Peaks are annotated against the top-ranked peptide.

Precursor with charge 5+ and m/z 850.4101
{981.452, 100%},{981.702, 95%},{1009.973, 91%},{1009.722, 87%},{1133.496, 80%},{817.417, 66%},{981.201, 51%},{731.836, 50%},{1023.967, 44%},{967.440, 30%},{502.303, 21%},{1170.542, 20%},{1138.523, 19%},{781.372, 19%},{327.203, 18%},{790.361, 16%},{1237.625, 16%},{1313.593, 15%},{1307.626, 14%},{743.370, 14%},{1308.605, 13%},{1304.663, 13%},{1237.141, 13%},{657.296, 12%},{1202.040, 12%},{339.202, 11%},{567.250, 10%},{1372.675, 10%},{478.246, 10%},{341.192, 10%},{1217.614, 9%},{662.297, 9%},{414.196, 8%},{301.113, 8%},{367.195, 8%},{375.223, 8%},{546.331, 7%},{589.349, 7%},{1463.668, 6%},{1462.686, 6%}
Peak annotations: 301.113: internal-GEN, 327.203: b3, 339.202: internal-PIQ, 341.192: y3, 367.195: b4-NH3, 414.196: internal-NLGE, 478.246: y4, 567.250: y10^2, 731.836: y14^2, 781.372: y15^2, 981.452: b9-NH3, 1023.967: y20^2, 1133.496: y10, 1202.040: y23^2, 1462.686: y14
Top candidate: VNLGENIEEAHATKEPIQEVNADANVGSGKPGEENEHHGK, 60%; alternatively another sequence or form, 40%
Precursor neutral mass: 4247.014 Da

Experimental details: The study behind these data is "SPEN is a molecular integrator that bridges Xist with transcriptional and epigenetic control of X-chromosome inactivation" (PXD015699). The sample is from Mus musculus. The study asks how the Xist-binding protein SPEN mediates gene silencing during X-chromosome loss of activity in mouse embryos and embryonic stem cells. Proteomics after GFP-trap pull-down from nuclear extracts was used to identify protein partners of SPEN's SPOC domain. Experimental condition: material: nuclear extract; extract: GFP-trap immunoprecipitate. Enzyme used for proteolysis: trypsin. For these measurements the instrument was Q Exactive HF-X and fragmentation was done by HCD.